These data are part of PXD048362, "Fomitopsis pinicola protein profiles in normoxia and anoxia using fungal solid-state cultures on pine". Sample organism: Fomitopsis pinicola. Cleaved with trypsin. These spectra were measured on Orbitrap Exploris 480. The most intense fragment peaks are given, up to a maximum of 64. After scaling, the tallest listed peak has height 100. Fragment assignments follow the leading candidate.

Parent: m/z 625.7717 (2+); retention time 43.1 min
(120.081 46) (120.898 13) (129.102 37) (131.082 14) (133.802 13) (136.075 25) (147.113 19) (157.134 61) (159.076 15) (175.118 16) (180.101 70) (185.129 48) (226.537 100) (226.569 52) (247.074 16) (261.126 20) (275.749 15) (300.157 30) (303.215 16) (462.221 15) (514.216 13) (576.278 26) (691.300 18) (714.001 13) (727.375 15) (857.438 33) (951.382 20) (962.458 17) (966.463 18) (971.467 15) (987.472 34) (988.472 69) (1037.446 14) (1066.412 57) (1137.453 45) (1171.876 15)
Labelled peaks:
- 157.134: a2
- 1066.412: y9
- 185.129: b2
- 1137.453: y10
- 129.102: y1-18
- 300.157: b3
- 576.278: y5
- 951.382: y8
- 147.113: y1
- 691.300: y6
Suggested sequence: IADMEDGGWEK
Match probability: 99%
Mods: none
Chemical formula: C53H79N13O20S
Monoisotopic mass: 1249.5285 Da
Mass error: +0.3 ppm
Intensity explained: 34%
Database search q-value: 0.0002
Protein: Glucose-6-phosphate 1-epimerase (FOMPIDRAFT_1157441, S8EGT8)
Observed mass: 1249.529 Da